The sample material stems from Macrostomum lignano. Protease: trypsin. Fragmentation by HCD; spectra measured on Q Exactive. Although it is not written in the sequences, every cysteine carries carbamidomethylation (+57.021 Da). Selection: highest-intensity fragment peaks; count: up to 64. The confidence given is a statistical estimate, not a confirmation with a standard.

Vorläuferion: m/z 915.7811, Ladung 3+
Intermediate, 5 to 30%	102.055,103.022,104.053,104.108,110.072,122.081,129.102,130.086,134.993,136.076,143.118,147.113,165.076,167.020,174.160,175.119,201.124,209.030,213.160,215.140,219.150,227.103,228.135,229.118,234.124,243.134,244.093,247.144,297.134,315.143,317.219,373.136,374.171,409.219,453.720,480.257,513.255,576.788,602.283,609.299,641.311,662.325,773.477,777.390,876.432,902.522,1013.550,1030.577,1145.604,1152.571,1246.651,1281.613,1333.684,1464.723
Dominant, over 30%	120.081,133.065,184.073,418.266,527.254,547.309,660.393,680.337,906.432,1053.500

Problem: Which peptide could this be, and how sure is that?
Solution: ASIHAEAPEFVEMSTDQEILETGIK
Estimated probability: 99%

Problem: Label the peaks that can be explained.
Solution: 147.113 (y1+) | 317.219 (y3+) | 418.266 (y4+) | 547.309 (y5+) | 660.393 (y6+) | 773.477 (y7+) | 902.522 (y8+) | 1030.577 (y9+) | 1145.604 (y10+) | 1246.651 (y11+) | 1333.684 (y12+) | 1464.723 (y13+) | 409.219 (b4+) | 480.257 (b5+) | 609.299 (b6+) | 680.337 (b7+) | 777.390 (b8+) | 906.432 (b9+) | 453.720 (b9++) | 1053.500 (b10+) | 527.254 (b10++) | 1152.571 (b11+) | 576.788 (b11++) | 1281.613 (b12+) | 641.311 (b12++) | 129.102 (y1-H2O+) | 130.086 (y1-NH3+) | 201.124 (y4-NH3++) | 1013.550 (y9-NH3+) | 662.325 (b7-H2O+) | 215.140 (EI-CO internal) | 219.150 (FV-CO internal) | 227.103 (PE internal) | 229.118 (VE internal) | 243.134 (EI internal) | 244.093 (DQ internal) | 247.144 (FV internal) | 373.136 (DQE internal) | 374.171 (PEF internal) | 602.283 (PEFVE internal) | 102.055 (imm. E) | 104.053 (imm. M) | 110.072 (imm. H) | 120.081 (imm. F)

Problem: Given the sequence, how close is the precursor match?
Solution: Error 0.0 ppm vs. calculated m/z 915.7811.